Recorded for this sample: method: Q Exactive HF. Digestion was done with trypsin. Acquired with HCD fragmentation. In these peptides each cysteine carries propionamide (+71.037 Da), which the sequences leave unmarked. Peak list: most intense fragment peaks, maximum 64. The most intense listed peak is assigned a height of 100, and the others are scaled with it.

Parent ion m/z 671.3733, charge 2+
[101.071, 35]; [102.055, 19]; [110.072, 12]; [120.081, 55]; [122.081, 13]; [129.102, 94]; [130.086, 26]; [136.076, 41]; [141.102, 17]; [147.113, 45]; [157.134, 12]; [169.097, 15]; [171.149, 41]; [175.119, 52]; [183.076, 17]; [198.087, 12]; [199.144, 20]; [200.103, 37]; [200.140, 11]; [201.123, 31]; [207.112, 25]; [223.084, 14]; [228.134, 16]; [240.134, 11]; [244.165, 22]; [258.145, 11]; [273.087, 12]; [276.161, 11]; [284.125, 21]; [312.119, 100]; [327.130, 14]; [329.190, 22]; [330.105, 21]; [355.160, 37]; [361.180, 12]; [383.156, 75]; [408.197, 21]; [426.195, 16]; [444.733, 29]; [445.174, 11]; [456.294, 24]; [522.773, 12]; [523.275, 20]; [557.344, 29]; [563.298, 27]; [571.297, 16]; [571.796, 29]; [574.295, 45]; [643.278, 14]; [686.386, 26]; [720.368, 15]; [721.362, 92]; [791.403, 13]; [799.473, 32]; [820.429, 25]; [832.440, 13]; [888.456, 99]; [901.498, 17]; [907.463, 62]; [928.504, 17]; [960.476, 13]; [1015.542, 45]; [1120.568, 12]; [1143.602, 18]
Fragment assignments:
| m/z | ion |
|---|---|
| 175.12 | y1 +R |
| 456.29 | y4 +PLA |
| 557.34 | y5 +T |
| 686.39 | y6 +E |
| 799.47 | y7 +L |
| 928.50 | y8 +E |
| 1015.54 | y9 +S |
| 1143.60 | y10 +Q |
| 199.14 | b2 +VV |
| 563.30 | y10-H2O^2+ |
| 171.15 | a2 |
| 101.07 | Imm-Q |
| 102.06 | Imm-E |
Leading candidate: VVQSELETPLAR
Certainty: 99%
Modified residues: none | Calculated mass: 1340.7300 Da | Intensity explained: 21% | Source protein: Clp R domain-containing protein (PANT1444_LOCUS12026, A0A6T7S552) | Location: 472-483 | Observed mass: 1340.732 Da | Residues the ladder does not order: P9-A11